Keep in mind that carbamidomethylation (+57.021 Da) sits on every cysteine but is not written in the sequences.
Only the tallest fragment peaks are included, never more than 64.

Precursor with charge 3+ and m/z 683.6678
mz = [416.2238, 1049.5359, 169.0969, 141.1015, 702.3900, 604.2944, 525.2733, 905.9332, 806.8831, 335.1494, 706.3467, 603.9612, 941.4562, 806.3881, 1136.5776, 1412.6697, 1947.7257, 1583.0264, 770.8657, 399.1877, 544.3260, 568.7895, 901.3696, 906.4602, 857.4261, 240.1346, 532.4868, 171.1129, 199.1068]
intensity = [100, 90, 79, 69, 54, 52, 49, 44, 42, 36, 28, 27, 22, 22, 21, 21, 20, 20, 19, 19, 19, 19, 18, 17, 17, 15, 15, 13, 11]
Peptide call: APAPTAESSTSPSYGTKPGSR
Match confidence: 99%
Modified residues: none | Formula: C86H137N25O33 | Calculated mass: 2047.9811 Da | Mass error: +0.2 ppm | Matched intensity: 77% | Bond coverage: 10 of 20 | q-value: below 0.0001 | Taxon: Glycine max | Measured neutral mass: 2047.982 Da
Annotation:
416.2238 y4
1049.5359 y10
169.0969 b2
141.1015 a2
702.3900 y7
604.2944 y18³⁺ M+1
525.2733 y10²⁺
806.8831 y16²⁺ M+1
706.3467 y14²⁺
603.9612 y18³⁺
806.3881 y16²⁺
1136.5776 y11
770.8657 y15²⁺
399.1877 internal PTAE
544.3260 y5
568.7895 y11²⁺
240.1346 b3
171.1129 internal PT-CO
199.1068 internal PT

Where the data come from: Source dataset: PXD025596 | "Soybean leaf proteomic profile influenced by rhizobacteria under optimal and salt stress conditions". The sample is from Glycine max. Recorded for this sample: material: leaf; setting: growth chamber, vermiculite; time: 28 days after planting. Protein cleavage by trypsin. Instrument for these spectra: Q Exactive HF.